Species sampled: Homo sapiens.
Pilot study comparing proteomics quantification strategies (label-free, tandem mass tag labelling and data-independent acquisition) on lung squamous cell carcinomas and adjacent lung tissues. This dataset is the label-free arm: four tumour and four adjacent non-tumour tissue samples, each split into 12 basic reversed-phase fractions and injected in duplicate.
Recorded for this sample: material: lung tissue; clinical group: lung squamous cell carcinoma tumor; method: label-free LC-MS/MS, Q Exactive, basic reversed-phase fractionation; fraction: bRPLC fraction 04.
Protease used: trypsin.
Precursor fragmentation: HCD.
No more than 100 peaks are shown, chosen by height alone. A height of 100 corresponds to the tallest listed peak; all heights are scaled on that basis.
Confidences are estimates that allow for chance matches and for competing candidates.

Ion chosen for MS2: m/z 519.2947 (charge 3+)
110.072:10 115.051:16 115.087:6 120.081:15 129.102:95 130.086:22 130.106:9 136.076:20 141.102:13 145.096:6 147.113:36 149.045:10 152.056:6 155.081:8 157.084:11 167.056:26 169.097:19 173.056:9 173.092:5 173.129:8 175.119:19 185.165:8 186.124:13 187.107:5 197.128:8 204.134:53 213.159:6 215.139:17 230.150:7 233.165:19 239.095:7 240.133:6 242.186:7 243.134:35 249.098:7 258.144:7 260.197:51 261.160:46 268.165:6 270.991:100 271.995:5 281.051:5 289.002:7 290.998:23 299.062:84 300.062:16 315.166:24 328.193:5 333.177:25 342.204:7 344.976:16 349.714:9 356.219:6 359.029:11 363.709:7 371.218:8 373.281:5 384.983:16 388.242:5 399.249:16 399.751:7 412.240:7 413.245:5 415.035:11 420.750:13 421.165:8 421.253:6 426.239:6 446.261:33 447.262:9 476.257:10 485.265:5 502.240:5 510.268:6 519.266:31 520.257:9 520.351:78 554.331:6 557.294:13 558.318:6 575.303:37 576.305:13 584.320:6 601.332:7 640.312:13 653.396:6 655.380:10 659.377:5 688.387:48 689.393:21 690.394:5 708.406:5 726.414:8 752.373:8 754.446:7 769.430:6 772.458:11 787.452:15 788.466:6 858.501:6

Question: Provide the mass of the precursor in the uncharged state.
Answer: First m/z − 1.00728, then × 3: 1554.862 Da.

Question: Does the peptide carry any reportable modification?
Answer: Yes. On the peptide: carbamylation on the N-terminus.

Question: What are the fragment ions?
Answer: y1 +K (147.113), y2 +G (204.134), y3 +E (333.177), y4 +L (446.261), y5 +E (575.303), y6 +L (688.387), y7 +V (787.452), y8 +A (858.501), b1 +[+43.0058]-A (115.051), b5 (601.332), y1-H2O (129.102), y1-NH3 (130.086), y2-H2O (186.124), y2-NH3 (187.107), y3-H2O (315.166), y5-H2O (557.294), y8-H2O^2 (420.750), b8-NH3^2 (426.239), internal PAV (268.165), internal VLE (342.204), internal LEL (356.219), y1-H2O+i (130.106), y8-H2O^2+i (421.253), y4+i (447.262), y5+i (576.305), y6+i (689.393), y6+2i (690.394)

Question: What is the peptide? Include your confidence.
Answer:
* [+43.0058]-ATKKEPAVLELEGK (98%)

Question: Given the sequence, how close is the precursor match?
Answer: The error is +0.4 ppm relative to the theoretical m/z of 519.2945.